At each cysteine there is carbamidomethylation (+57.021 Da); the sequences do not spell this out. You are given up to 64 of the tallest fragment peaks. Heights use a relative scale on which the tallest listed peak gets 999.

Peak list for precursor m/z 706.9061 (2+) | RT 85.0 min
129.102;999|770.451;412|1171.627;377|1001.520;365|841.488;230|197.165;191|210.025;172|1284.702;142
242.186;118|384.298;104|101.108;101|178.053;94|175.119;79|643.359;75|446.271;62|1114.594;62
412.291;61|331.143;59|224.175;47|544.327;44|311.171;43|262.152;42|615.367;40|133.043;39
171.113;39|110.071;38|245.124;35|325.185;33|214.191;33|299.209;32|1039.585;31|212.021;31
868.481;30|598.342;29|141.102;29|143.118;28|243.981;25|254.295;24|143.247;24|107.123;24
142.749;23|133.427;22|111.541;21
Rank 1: KLGLCAPQVALSR (prob. 99%)
Molecular formula: C61H109N19O17S
Calculated monoisotopic mass: 1411.7970 Da
Intensity explained: 58%
Bond coverage: 9 of 12
Protein's organism: Leishmania tarentolae
Residues the ladder does not order: P7-V9, A10-L11
Explained peaks: 101.108 (a1); 133.043 (Imm-C(cam)); 143.118 (LG-CO internal); 171.113 (LG internal); 175.119 (y1); 214.191 (a2); 224.175 (b2-H2O); 242.186 (b2); 245.124 (y2-NH3); 262.152 (y2); 299.209 (b3); 325.185 (PQV internal); 331.143 (GLC internal); 384.298 (a4); 412.291 (b4); 446.271 (y4); 615.367 (a6); 643.359 (b6); 770.451 (y7); 841.488 (y8); 1001.520 (y9); 1114.594 (y10); 1171.627 (y11); 1284.702 (y12)

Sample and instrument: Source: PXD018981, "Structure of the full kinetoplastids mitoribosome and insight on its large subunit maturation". Species listed for the study: Leishmania tarentolae and Trypanosoma cruzi cruzi. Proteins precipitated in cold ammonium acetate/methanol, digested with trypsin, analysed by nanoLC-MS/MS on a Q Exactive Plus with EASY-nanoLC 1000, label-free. Proteolytic enzyme: trypsin.